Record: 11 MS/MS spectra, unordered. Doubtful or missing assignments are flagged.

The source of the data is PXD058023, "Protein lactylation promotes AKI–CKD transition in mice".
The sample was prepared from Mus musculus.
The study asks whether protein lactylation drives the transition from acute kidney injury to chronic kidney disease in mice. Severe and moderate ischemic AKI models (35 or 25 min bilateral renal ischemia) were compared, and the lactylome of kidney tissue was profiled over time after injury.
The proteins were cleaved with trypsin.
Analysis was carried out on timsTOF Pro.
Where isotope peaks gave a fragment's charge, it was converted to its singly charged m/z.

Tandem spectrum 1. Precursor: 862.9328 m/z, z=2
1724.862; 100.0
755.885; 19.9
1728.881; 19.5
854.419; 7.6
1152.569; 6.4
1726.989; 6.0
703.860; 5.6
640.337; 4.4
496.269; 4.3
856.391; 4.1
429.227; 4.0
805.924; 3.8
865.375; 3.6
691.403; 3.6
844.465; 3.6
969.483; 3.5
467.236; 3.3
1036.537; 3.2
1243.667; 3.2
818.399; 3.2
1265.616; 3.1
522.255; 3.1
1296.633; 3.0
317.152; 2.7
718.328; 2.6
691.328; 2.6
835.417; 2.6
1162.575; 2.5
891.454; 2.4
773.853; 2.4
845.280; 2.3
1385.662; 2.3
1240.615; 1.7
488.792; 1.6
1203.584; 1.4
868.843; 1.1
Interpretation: DVK(hib)GSYVSIHSSGFR - 0.40
Peak labels: 1152.569 [y10]; 1296.633 [y12]; 755.885 [y13++]; 429.227 [b3]; 835.417 [b7]; 718.328 [b6-H2O]; 818.399 [b7-NH3]; 1385.662 [b13-H2O]; 854.419 [prec-NH3++]; 1724.862 [prec]; 522.255 [int K(hib)GSY]

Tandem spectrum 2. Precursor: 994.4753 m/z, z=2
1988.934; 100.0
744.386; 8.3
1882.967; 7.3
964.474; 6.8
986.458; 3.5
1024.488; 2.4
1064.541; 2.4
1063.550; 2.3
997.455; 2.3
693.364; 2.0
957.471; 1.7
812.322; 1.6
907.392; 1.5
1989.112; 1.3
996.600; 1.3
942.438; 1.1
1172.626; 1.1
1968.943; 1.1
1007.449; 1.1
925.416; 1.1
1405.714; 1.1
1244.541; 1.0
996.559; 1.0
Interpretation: ESYGFNNIVGYPK(hib)EER - 0.35
Peak labels: 744.386 [y5]; 964.474 [y7]; 1063.550 [y8]; 812.322 [b7]; 925.416 [b8]; 1024.488 [b9]; 1244.541 [b11]; 907.392 [b8-H2O]; 1007.449 [b9-NH3]

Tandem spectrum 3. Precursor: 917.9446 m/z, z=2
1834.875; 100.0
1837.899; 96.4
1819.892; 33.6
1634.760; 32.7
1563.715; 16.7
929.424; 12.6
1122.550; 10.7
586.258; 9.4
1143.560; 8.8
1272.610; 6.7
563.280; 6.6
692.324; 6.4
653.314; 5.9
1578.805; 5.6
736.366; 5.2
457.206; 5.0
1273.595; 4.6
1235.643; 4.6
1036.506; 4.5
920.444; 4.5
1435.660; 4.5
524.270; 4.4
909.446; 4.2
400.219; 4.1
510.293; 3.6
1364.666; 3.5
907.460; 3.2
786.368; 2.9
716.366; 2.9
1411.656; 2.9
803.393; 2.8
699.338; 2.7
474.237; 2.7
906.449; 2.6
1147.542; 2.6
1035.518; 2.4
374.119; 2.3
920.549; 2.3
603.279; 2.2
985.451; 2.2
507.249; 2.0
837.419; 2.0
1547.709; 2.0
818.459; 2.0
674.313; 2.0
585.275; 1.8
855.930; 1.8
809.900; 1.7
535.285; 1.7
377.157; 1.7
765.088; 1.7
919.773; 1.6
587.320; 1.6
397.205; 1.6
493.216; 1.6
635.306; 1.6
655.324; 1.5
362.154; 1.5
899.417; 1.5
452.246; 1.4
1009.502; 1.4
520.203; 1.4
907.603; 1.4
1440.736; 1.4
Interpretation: TVAQYEK(hib)FEEDYVK - 0.90
Share of listed intensity explained: 47%
Order not fixed by the main ion series: T1-V2, F8-E9, D11-K14
Peak labels: 524.270 [y4]; 653.314 [y5]; 929.424 [y7]; 1143.560 [y8]; 1272.610 [y9]; 1435.660 [y10]; 1563.715 [y11]; 1634.760 [y12]; 400.219 [b4]; 563.280 [b5]; 692.324 [b6]; 906.449 [b7]; 507.249 [y4-NH3]; 635.306 [y5-H2O]; 674.313 [b6-H2O]; 1035.518 [b8-H2O]; 1036.506 [b8-NH3]; 535.285 [a5]; 1834.875 [prec]; 374.119 [int EED]

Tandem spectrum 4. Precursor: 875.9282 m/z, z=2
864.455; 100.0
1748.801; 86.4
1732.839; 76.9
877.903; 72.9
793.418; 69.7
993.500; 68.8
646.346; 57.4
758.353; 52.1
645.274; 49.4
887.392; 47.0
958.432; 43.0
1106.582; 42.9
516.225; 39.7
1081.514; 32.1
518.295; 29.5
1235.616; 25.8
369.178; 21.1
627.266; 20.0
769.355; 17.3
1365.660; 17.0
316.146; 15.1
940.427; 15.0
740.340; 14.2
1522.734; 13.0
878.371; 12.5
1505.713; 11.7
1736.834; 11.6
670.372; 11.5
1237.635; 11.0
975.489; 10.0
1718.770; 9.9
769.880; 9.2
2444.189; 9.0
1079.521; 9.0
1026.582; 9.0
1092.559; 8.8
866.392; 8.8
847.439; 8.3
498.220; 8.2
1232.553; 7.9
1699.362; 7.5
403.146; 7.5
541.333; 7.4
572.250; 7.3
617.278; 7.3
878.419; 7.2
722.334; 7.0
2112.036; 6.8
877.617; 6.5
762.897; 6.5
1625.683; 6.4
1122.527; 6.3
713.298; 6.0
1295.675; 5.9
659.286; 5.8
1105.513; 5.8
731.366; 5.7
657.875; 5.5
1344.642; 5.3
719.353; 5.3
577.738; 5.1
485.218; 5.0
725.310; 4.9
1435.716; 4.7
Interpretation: DLSAEELEAFQK(hib)ER - 0.90
Share of listed intensity explained: 59%
Order not fixed by the main ion series: D1-L2, A4-E5, K12-R14
Peak labels: 518.295 [y3]; 646.346 [y4]; 793.418 [y5]; 864.455 [y6]; 993.500 [y7]; 1106.582 [y8]; 1235.616 [y9]; 1435.716 [y11]; 1522.734 [y12]; 316.146 [b3]; 516.225 [b5]; 645.274 [b6]; 758.353 [b7]; 887.392 [b8]; 958.432 [b9]; 1105.513 [b10]; 847.439 [y6-NH3]; 975.489 [y7-H2O]; 1505.713 [y12-NH3]; 369.178 [b4-H2O]; 498.220 [b5-H2O]; 627.266 [b6-H2O]; 740.340 [b7-H2O]; 940.427 [b9-H2O]; 617.278 [a6]

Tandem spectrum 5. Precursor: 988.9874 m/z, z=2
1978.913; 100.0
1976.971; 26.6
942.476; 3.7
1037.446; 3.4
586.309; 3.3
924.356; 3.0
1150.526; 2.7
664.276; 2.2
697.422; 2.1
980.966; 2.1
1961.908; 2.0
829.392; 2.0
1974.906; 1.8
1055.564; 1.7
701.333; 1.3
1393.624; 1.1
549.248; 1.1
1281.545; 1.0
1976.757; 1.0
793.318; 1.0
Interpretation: LQQLK(hib)DETGELSSADEK - 0.35
Peak labels: 549.248 [y5]; 697.422 [b5]; 1976.971 [prec]

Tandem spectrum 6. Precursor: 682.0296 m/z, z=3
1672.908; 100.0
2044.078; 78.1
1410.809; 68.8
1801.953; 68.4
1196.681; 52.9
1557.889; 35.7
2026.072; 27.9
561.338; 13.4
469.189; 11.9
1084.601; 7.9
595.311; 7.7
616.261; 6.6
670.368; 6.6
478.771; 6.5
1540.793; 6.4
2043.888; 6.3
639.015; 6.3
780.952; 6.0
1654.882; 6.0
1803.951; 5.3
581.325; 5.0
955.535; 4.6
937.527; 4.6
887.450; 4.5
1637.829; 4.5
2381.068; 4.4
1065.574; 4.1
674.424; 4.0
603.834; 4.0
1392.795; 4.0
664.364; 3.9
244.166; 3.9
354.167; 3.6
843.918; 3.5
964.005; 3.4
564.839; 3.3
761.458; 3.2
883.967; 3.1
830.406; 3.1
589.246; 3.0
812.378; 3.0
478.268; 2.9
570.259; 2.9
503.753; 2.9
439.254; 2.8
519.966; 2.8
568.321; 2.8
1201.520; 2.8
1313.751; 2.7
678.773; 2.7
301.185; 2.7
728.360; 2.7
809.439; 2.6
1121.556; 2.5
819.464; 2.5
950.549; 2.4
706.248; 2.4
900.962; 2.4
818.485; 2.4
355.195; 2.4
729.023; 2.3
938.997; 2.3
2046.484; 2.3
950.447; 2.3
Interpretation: ELEDFK(hib)LQHGSILGFPK - 0.90
Share of listed intensity explained: 73%
Order not fixed by the main ion series: L7-Q8, L13-F15, P16-K17
Peak labels: 244.166 [y2]; 561.338 [y5]; 674.424 [y6]; 761.458 [y7]; 818.485 [y8]; 955.535 [y9]; 478.268 [y9++]; 1196.681 [y11]; 1410.809 [y12]; 1557.889 [y13]; 1672.908 [y14]; 1801.953 [y15]; 639.015 [y16+++]; 900.962 [b15++]; 937.527 [y9-H2O]; 1065.574 [y10-H2O]; 1392.795 [y12-H2O]; 1654.882 [y14-H2O]; 354.167 [b3-H2O]; 469.189 [b4-H2O]; 616.261 [b5-H2O]; 2044.078 [prec]

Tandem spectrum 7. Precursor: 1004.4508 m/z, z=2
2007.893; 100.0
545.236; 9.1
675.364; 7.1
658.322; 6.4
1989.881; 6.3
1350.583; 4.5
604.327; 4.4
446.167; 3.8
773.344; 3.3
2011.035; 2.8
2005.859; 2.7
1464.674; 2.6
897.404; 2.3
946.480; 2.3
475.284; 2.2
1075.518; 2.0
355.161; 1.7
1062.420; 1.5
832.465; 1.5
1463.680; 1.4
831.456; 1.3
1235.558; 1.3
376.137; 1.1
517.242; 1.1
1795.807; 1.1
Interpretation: VDC(cam)AVLDC(cam)EDGVAENK(hib)K - 0.90
Share of listed intensity explained: 89%
Order not fixed by the main ion series: V1-D2, C3-A4, G11-V12, N15-K17
Peak labels: 475.284 [y3]; 604.327 [y4]; 675.364 [y5]; 831.456 [y7]; 946.480 [y8]; 1075.518 [y9]; 1235.558 [y10]; 1350.583 [y11]; 1463.680 [y12]; 897.404 [y15++]; 446.167 [b4]; 545.236 [b5]; 658.322 [b6]; 773.344 [b7]; 1062.420 [b9]; 517.242 [a5]; 2007.893 [prec]

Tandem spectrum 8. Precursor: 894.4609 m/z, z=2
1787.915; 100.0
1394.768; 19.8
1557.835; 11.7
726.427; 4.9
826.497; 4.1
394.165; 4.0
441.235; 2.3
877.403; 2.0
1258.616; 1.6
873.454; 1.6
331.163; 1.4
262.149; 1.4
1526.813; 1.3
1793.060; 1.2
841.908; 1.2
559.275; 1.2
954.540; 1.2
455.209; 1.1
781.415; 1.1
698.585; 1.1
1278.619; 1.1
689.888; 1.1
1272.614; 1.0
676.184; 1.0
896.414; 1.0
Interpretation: TEYPEK(hib)EVTLIHSR - 0.35
Peak labels: 262.149 [y2]; 726.427 [y6]; 954.540 [y8]; 1394.768 [y11]; 1557.835 [y12]; 394.165 [b3]; 1258.616 [b10-H2O]; 1787.915 [prec]; 441.235 [int PEK(hib)]

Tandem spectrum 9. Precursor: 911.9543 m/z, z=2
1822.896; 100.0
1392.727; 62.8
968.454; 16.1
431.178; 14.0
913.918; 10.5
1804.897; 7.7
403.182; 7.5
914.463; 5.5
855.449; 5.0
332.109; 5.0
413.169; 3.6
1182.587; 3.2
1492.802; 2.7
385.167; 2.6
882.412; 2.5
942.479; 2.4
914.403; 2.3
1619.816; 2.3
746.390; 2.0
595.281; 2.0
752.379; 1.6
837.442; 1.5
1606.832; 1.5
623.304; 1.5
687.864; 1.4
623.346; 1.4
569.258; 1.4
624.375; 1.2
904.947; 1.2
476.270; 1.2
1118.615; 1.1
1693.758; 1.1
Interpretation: ESDVPLK(hib)SEEFEVTK - 0.90
Share of listed intensity explained: 84%
Order not fixed by the main ion series: E1-S2, P5-L6, E12-K15
Peak labels: 476.270 [y4]; 623.346 [y5]; 752.379 [y6]; 968.454 [y8]; 1182.587 [y9]; 1392.727 [y11]; 746.390 [y12++]; 1606.832 [y13]; 332.109 [b3]; 431.178 [b4]; 855.449 [b7]; 942.479 [b8]; 687.864 [y11-H2O++]; 413.169 [b4-H2O]; 623.304 [b6-H2O]; 837.442 [b7-H2O]; 403.182 [a4]; 1822.896 [prec]

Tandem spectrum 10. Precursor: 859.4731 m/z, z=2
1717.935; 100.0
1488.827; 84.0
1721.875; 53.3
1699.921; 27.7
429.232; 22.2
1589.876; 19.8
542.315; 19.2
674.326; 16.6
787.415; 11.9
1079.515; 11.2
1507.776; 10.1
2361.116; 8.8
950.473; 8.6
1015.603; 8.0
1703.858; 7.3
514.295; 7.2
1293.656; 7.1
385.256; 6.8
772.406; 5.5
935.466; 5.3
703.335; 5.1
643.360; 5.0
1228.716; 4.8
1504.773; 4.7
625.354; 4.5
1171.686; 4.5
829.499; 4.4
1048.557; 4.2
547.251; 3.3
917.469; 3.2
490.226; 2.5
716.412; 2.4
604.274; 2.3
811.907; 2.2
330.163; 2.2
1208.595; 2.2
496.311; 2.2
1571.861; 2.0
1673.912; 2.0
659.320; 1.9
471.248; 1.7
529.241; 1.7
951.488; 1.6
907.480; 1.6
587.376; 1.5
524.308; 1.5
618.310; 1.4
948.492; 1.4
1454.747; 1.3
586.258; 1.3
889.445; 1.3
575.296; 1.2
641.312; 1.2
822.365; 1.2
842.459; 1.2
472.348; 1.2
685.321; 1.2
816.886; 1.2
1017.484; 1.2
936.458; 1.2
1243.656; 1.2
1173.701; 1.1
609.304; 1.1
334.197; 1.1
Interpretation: GATPYGGVK(cm)LEDLIVK - 0.75
Peak labels: 472.348 [y4]; 587.376 [y5]; 716.412 [y6]; 829.499 [y7]; 1015.603 [y8]; 1171.686 [y10]; 1228.716 [y11]; 1488.827 [y13]; 1589.876 [y14]; 490.226 [b5]; 547.251 [b6]; 604.274 [b7]; 703.335 [b8]; 889.445 [b9]; 529.241 [b6-H2O]; 586.258 [b7-H2O]; 685.321 [b8-H2O]; 1454.747 [b14-H2O]; 1717.935 [prec]; 429.232 [int K(cm)LE]

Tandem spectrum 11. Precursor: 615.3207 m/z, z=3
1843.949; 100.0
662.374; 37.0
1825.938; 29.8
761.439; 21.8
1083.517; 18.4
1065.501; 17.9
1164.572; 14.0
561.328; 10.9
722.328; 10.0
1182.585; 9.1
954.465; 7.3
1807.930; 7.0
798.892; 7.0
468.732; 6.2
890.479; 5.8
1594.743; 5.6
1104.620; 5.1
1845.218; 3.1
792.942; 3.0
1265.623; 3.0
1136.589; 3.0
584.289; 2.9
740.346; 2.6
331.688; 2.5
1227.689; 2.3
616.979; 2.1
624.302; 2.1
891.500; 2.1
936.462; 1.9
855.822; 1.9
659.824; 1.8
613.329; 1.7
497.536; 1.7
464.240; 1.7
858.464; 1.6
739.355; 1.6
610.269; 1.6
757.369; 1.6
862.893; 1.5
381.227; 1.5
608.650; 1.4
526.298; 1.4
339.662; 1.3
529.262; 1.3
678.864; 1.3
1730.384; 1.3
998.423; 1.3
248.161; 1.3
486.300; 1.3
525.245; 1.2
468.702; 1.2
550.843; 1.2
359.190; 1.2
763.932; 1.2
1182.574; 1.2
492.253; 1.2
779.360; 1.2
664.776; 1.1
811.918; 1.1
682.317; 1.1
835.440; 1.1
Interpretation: EMTHLQK(hib)EVTAIETK - 0.40
Peak labels: 248.161 [y2]; 561.328 [y5]; 662.374 [y6]; 331.688 [y6++]; 761.439 [y7]; 381.227 [y7++]; 890.479 [y8]; 1104.620 [y9]; 740.346 [b6]; 954.465 [b7]; 1083.517 [b8]; 1182.585 [b9]; 798.892 [b13++]; 359.190 [y3-H2O]; 722.328 [b6-H2O]; 936.462 [b7-H2O]; 468.732 [b7-H2O++]; 1065.501 [b8-H2O]; 1164.572 [b9-H2O]; 1265.623 [b10-H2O]; 1843.949 [prec]